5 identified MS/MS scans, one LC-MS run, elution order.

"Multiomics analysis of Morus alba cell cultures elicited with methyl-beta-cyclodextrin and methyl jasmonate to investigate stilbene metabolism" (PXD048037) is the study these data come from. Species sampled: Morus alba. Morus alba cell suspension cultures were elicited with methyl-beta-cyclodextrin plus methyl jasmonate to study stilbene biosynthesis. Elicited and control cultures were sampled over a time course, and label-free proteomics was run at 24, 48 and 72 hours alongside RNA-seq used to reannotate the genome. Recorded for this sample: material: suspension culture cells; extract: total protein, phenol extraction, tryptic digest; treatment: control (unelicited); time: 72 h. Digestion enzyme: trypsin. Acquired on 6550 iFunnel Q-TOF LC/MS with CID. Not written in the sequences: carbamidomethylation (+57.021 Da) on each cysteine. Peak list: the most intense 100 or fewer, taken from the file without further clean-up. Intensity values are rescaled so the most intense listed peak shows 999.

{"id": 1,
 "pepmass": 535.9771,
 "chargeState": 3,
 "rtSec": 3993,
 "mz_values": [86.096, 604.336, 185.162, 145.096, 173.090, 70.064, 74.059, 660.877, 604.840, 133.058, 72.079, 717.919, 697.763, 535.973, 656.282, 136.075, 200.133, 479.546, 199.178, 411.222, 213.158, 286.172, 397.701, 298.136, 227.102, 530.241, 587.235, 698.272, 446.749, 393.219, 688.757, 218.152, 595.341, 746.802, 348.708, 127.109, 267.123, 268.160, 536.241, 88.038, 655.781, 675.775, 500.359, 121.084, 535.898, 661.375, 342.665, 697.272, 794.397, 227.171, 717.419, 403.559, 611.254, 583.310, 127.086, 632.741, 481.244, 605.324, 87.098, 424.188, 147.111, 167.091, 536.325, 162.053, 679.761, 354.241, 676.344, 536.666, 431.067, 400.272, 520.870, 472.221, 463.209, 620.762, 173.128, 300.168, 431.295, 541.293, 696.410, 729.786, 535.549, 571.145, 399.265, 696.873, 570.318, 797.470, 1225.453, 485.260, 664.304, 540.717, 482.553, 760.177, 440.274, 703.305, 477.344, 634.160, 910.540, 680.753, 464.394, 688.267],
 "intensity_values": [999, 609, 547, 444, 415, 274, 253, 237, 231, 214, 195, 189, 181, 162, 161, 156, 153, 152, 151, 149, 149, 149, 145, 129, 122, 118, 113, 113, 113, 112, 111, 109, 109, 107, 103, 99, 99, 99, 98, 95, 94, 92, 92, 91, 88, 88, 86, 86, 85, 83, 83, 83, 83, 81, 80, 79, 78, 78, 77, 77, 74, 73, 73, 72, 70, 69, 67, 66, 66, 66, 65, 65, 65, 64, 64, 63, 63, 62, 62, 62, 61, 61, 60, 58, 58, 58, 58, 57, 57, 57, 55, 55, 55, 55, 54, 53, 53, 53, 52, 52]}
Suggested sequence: TAIIPEAITLEHVAK
Match confidence: 0.98
Modifications: none
Molecular formula: C73H124N18O22
Precursor mass error: -2.7 ppm
Explained intensity: 43%
Precursor neutral mass: 1604.909 Da
Peak assignments: immonium P (70.06); immonium V (72.08); y1^2 (74.06); immonium L/I (86.10); immonium L/I iso1 (87.10); a2 (145.10); y1 (147.11); b2 (173.09); y2 (218.15); b3-18 (268.16); b3 (286.17); int(PEA) (298.14); y6^2 (348.71); b4 (399.27); int(IPEA) (411.22); precursor^3 (535.97); y5 (583.31); y11-18^2 (595.34); y11^2 (604.34); y11^2 iso1 (604.84); y12^2 (660.88); y12^2 iso1 (661.38); y6 (696.41); y13^2 (717.42); b9 (910.54)

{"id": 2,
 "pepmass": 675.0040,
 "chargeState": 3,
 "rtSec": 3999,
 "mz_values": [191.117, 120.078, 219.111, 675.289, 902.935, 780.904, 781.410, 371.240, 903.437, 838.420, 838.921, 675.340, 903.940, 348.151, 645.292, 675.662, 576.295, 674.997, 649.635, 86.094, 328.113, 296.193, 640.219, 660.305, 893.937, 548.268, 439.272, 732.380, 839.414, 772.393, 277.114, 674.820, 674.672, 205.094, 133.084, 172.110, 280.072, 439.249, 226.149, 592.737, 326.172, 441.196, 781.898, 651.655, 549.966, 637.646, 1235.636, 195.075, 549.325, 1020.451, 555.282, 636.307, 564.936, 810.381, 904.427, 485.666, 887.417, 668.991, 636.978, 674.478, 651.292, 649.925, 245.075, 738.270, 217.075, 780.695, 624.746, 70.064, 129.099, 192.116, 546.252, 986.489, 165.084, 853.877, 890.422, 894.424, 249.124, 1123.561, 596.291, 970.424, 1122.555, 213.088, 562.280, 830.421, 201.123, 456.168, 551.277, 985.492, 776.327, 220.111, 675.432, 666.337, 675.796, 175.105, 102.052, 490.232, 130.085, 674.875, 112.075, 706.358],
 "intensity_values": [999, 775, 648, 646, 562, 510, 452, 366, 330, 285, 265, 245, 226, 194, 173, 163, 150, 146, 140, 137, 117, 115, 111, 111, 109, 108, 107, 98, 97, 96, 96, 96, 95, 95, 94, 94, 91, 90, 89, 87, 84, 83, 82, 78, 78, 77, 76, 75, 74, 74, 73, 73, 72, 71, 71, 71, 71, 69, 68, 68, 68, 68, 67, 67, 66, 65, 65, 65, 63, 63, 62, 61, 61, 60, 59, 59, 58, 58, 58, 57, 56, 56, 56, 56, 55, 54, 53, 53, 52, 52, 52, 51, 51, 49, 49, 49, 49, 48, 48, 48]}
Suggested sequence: AFEDPDIIHVDDAVDPVR
Match confidence: 0.90
Modifications: none
Molecular formula: C89H135N23O31
Precursor mass error: +10.2 ppm
Explained intensity: 54%
Precursor neutral mass: 2021.990 Da
Peak assignments: immonium P (70.06); immonium L/I (86.09); immonium F (120.08); a2 (191.12); int(DP) (213.09); b2 (219.11); int(ED) (245.08); int(PDI) (326.17); int(DPD) (328.11); b3 (348.15); y3 (371.24); int(DPDI) (441.20); precursor-18^3 (668.99); precursor^3 (675.00); y13^2 (732.38); y14-17^2 (772.39); y14^2 (780.90); y14^2 iso1 (781.41); y15^2 (838.42); y15^2 iso1 (838.92); y16-18^2 (893.94); y16-17^2 (894.42); y16^2 (902.94); y16^2 iso1 (903.44); y16^2 iso2 (903.94); y9 (985.49); y9 iso1 (986.49); y10 (1122.56); y10 iso1 (1123.56); y11 (1235.64)

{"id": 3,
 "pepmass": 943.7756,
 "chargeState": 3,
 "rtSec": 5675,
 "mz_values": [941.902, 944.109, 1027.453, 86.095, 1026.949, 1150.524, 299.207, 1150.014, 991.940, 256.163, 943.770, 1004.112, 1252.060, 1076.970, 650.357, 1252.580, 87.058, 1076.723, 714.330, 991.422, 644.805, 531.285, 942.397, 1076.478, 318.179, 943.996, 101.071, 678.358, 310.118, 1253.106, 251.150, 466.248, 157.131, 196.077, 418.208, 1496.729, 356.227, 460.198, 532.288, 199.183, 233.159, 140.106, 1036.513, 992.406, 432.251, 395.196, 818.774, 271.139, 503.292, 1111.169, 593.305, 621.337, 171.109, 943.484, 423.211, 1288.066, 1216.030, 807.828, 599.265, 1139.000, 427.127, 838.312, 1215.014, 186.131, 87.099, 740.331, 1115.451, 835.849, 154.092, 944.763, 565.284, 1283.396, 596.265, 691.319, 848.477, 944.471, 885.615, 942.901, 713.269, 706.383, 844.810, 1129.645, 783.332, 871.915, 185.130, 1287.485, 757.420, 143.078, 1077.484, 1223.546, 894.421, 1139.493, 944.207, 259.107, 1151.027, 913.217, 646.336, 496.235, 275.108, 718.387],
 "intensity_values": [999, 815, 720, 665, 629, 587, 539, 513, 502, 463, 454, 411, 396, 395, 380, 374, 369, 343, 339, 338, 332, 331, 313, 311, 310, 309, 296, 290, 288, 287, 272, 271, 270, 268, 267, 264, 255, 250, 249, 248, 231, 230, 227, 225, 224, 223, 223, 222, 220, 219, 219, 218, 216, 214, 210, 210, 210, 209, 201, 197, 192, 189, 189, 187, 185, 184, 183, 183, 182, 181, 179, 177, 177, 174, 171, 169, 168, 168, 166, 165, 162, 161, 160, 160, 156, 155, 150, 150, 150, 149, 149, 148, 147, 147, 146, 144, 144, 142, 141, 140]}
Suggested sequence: IAAAGFFVAVPDFVHGDPYDSEDFSR
Match confidence: 0.90
Modifications: none
Molecular formula: C131H181N31O40
Precursor mass error: -1.1 ppm
Explained intensity: 42%
Precursor neutral mass: 2828.305 Da
Peak assignments: immonium L/I (86.10); a2 (157.13); b2 (185.13); b3 (256.16); int(AAAG) (271.14); int(FVA) (318.18); a6 (503.29); b6 (531.29); b7 (678.36); y6 (740.33); y14^2 (835.85); y7-17 (838.31); b9 (848.48); y16^2 (941.90); y16^2 iso1 (942.40); y16^2 iso2 (942.90); precursor^3 (943.77); precursor^3 iso1 (944.11); y17^2 (991.42); y18^2 (1026.95); y18^2 iso1 (1027.45); b20-18^2 (1036.51); y19^2 (1076.48); y19^2 iso1 (1076.97); y9 (1115.45); y20^2 (1150.01); y20^2 iso1 (1150.52); y20^2 iso2 (1151.03); y21-17^2 (1215.01); y21^2 (1223.55); y22^2 (1252.06); y11 (1287.49)

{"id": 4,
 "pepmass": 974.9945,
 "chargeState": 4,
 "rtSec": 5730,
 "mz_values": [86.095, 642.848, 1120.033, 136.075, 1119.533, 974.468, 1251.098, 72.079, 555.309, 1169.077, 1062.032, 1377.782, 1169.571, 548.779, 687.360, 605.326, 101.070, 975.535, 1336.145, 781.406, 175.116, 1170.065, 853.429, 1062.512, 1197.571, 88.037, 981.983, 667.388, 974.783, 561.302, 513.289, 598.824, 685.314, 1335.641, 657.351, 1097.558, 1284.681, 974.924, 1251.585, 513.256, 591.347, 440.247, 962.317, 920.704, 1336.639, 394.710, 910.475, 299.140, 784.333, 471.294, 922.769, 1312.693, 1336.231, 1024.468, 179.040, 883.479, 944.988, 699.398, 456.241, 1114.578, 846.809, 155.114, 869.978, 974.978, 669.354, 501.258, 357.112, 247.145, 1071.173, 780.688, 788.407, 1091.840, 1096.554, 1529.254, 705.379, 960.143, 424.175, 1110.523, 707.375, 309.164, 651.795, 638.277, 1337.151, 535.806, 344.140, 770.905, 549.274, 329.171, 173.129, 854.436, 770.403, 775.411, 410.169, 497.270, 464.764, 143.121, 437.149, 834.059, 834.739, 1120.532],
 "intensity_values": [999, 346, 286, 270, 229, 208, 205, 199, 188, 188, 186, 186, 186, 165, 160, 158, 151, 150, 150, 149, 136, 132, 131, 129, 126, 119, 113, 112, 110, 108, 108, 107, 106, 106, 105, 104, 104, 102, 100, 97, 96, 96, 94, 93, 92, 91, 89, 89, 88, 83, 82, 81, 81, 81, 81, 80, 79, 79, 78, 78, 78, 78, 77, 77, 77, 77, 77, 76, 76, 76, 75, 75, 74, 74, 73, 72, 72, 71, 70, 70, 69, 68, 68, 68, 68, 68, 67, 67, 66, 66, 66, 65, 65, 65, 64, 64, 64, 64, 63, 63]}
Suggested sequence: IASQTSVTPAASIGLYVDCGSIYETPVSFGASHLLER
Match confidence: 0.90
Modifications: only the fixed ones
Molecular formula: C172H270N44O57S
Precursor mass error: +4.8 ppm
Explained intensity: 45%
Precursor neutral mass: 3895.949 Da
Peak assignments: immonium V (72.08); immonium L/I (86.10); immonium Q (101.07); immonium Y (136.08); y1 (175.12); int(PAASI) (440.25); int(PAASIG) (497.27); b5 (501.26); y5 (667.39); b7-18 (669.35); b7 (687.36); y13^2 (707.38); b8-18 (770.40); b8 (788.41); y22^3 (834.06); y15^2 (853.43); y17-17^2 (944.99); y18^2 (981.98); y19^2 (1062.03); b12-18 (1096.55); b12-17 (1097.56); y20-18^2 (1110.52); b12 (1114.58); y20^2 (1119.53); y20^2 iso1 (1120.03); y20^2 iso2 (1120.53); y21^2 (1169.08); y21^2 iso1 (1169.57); y21^2 iso2 (1170.07); b14 (1284.68); y12 (1312.69); y24^2 (1335.64); y24^2 iso1 (1336.15); y24^2 iso2 (1336.64); y24^2 iso3 (1337.15)

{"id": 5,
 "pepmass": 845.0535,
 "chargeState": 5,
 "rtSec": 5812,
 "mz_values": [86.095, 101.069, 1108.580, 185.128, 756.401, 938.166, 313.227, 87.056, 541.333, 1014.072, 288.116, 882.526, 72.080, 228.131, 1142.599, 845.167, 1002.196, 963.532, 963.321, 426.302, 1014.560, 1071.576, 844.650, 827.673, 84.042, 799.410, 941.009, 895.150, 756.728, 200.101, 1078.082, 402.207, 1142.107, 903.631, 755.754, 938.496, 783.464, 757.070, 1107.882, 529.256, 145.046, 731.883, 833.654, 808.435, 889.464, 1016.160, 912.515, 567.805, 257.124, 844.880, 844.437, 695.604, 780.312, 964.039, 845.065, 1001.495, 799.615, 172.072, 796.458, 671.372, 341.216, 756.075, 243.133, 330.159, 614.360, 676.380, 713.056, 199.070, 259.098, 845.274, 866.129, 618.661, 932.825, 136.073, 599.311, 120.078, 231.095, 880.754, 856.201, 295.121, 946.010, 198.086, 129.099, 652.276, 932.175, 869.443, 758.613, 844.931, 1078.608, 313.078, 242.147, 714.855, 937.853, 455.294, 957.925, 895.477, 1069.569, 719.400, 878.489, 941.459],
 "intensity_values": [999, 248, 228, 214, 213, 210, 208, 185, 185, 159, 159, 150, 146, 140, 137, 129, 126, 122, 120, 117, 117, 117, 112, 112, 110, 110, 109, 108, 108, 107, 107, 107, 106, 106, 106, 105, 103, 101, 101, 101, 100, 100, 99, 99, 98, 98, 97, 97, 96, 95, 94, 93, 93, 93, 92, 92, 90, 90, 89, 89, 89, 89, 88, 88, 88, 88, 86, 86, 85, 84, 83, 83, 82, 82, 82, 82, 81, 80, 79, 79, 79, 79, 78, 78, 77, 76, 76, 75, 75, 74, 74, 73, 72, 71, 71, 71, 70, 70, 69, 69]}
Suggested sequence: IAGVLSLEVEDGNLQSEALQQTGSQLAMHVVAAKPQFLTK
Match confidence: 0.90
Modifications: none
Molecular formula: C185H306N50O60S
Precursor mass error: +3.8 ppm
Explained intensity: 35%
Precursor neutral mass: 4220.231 Da
Peak assignments: immonium V (72.08); immonium L/I (86.10); immonium N (87.06); immonium Q (101.07); immonium F (120.08); b2 (185.13); b3 (242.15); int(SEA) (288.12); b4 (341.22); b6 (541.33); y19^3 (676.38); b8 (783.46); y24^3 (866.13); b9 (882.53); y25^3 (895.15); y25^3 iso1 (895.48); y18^2 (963.53); y18^2 iso1 (964.04); y19^2 (1014.07); y20-17^2 (1069.57); y20^2 (1078.08); b11-18 (1108.58); y21^2 (1142.11); y21^2 iso1 (1142.60)